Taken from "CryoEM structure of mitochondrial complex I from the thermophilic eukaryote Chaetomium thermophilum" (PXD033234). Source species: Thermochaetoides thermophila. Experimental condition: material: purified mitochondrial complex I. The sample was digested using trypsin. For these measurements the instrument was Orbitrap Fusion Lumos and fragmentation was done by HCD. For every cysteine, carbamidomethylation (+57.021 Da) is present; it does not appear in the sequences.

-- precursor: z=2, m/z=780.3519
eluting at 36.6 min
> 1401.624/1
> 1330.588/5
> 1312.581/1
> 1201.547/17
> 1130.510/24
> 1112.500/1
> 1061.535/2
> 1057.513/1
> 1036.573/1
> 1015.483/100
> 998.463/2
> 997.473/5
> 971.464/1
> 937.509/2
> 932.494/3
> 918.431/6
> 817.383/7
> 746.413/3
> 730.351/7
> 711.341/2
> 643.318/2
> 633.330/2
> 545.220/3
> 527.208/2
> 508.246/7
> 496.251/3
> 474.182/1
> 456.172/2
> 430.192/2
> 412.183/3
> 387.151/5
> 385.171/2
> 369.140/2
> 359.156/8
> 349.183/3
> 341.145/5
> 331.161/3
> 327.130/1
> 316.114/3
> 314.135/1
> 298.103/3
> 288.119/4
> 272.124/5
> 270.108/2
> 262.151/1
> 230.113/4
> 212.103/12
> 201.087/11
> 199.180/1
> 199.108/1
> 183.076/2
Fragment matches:
262.151,y2 +SR
349.183,y3 +S
496.251,y4 +F
643.318,y5 +F
730.351,y6 +S
817.383,y7 +S
918.431,y8 +T
1015.483,y9 +P
508.246,y9++
1130.510,y10 +D
1201.547,y11 +A
1330.588,y12 +E
1401.624,y13 +A
230.113,b3 +ASA
359.156,b4 +E
430.192,b5 +A
545.220,b6 +D
997.473,y9-H2O
998.463,y9-NH3
1112.500,y10-H2O
1312.581,y12-H2O
212.103,b3-H2O
341.145,b4-H2O
412.183,b5-H2O
527.208,b6-H2O
331.161,a4
183.076,AE-H2O internal
199.108,PT internal
201.087,AE internal
270.108,SAE-H2O internal
272.124,AEA internal
288.119,SAE internal
298.103,EAD-H2O internal
314.135,DPT internal
316.114,EAD internal
385.171,ADPT internal
387.151,AEAD internal
Peptide call: ASAEADPTSSFFSSR
Est. probability: 0.99
Mass error: -0.5 ppm
Explained intensity: 92%
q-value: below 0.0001
Protein's organism: Chaetomium thermophilum
Measured neutral mass: 1558.689 Da